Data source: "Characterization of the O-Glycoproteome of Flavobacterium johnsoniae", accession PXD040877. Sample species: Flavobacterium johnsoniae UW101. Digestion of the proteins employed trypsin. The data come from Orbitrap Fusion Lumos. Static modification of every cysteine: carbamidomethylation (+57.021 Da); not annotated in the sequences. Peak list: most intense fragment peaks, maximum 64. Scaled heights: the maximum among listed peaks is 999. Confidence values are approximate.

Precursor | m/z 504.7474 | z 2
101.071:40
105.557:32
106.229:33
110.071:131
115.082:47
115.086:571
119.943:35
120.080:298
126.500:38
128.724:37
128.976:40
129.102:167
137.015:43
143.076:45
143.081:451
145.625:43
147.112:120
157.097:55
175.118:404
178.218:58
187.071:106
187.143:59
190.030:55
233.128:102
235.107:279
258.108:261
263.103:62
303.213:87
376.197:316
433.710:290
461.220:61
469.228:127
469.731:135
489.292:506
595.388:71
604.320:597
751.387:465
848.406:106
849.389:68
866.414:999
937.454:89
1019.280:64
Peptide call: AADFDWKR
Assignment confidence: almost certain, 99%
Calculated monoisotopic mass: 1007.4825 Da
Precursor mass error: -2.2 ppm
Share of listed intensity explained: 82%
Protein: Candidate alpha-glycosyltransferase Glycosyltransferase family 4 (Fjoh_2517, A5FGX9)
Species: Flavobacterium johnsoniae
Order taken from the database: none
Peaks accounted for:
115.086: a2
120.080: imm F
143.081: b2
175.118: y1
187.071: internal AD
235.107: internal DF-CO
258.108: b3
263.103: internal DF
303.213: y2
376.197: y5 2+
433.710: y6 2+
469.228: y7 2+
469.731: y7 2+ isotope
489.292: y3
604.320: y4
751.387: y5
848.406: y6-H2O
849.389: y6-NH3
866.414: y6
937.454: y7